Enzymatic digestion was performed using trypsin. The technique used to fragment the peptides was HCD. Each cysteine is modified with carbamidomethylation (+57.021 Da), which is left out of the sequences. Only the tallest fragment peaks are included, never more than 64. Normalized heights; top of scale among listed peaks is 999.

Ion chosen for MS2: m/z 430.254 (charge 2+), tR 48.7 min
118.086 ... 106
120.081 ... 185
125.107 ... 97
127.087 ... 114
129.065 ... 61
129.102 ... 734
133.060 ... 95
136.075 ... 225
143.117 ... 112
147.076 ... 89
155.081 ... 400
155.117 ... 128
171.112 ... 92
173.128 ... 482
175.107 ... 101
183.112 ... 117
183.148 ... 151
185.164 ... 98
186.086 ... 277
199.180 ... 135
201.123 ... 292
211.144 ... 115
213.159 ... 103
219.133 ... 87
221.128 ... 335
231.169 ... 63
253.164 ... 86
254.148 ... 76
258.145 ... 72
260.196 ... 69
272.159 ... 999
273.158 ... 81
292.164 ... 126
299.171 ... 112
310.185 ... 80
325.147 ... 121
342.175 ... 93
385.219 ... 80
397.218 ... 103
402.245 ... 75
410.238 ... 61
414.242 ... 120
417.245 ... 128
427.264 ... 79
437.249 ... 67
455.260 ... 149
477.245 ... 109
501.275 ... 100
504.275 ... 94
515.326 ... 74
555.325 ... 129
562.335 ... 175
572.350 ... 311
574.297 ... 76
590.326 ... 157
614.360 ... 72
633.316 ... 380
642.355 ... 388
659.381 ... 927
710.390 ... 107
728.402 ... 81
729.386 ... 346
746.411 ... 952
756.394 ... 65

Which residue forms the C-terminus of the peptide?
N, asparagine.

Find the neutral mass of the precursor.
(m/z − 1.00728) × 2 = 858.493 Da.

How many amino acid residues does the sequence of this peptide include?
The peptide has 8 residues.

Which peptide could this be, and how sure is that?
LSSGLRIN, probability 99%

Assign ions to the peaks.
| m/z | ion |
|---|---|
| 746.411 | y7 |
| 659.381 | y6 |
| 173.128 | a2 |
| 642.355 | y6-NH3 |
| 729.386 | y7-NH3 |
| 572.350 | y5 |
| 201.123 | b2 |
| 555.325 | y5-NH3 |
| 414.242 | int(SGLR) |
| 183.112 | b2-H2O |
| 299.171 | b6-NH3 2+ |
| 133.060 | y1 |
| 728.402 | y7-H2O |
| 385.219 | y3-NH3 |
| 402.245 | y3 |
| 515.326 | y4 |
| 614.360 | b6 |
| 258.145 | int(SGL) |

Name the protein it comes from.
Flagellin (hag, P02968), residues 30 to 37.